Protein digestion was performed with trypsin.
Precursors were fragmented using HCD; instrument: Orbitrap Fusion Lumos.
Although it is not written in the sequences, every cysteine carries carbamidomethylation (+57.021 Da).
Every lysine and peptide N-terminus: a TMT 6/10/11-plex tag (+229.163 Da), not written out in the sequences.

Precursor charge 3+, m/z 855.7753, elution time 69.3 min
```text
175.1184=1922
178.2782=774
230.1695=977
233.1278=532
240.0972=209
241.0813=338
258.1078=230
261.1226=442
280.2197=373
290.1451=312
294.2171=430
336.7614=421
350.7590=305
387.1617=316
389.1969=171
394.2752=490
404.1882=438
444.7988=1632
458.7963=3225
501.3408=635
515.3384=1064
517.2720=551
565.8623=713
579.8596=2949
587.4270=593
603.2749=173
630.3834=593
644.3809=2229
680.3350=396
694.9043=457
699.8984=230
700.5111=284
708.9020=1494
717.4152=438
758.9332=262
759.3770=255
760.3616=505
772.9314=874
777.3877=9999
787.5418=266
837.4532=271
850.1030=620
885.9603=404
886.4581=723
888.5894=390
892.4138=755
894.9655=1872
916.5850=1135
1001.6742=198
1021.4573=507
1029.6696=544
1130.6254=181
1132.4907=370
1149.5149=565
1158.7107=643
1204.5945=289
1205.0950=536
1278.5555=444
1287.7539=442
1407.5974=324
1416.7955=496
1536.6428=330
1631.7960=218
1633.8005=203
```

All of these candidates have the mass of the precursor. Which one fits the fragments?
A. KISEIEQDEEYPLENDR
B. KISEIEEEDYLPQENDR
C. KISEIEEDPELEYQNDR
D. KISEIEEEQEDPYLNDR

(D)

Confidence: 0.99
Peaks accounted for:
* 777.39 = y6
* 458.80 = b4++
* 579.86 = b6++
* 644.38 = b7++
* 175.12 = y1
* 894.97 = b11++
* 708.90 = b8++
* 916.59 = b4
* 515.34 = b5++
* 230.17 = tag ion
* 772.93 = b9++
* 892.41 = y7
* 886.46 = b11-NH3++
* 1158.71 = b6
* 850.10 = precursor-NH3+++
* 587.43 = b1
* 1149.51 = y9
* 517.27 = y4
* 1029.67 = b5
* 233.13 = int PY-CO
* 1021.46 = y8
* 760.36 = y6-NH3
* 1416.80 = b8
* 394.28 = b3++
* 1278.56 = y10
* 261.12 = int PY
* 1287.75 = b7
* 404.19 = y3
* 294.22 = b1++
* 885.96 = b11-H2O++
* 680.34 = y5
* 888.59 = a4
* 1132.49 = y9-NH3
* 1536.64 = y12
* 1407.60 = y11
* 387.16 = y3-NH3
* 290.15 = y2
* 350.76 = b2++
* 700.51 = b2
* 837.45 = b10++
* 787.54 = b3
* 759.38 = y6-H2O
* 258.11 = int EQ
* 699.90 = b8-H2O++
* 240.10 = int EQ-H2O
* 1001.67 = a5
* 603.27 = int PYLND
* 389.20 = y6++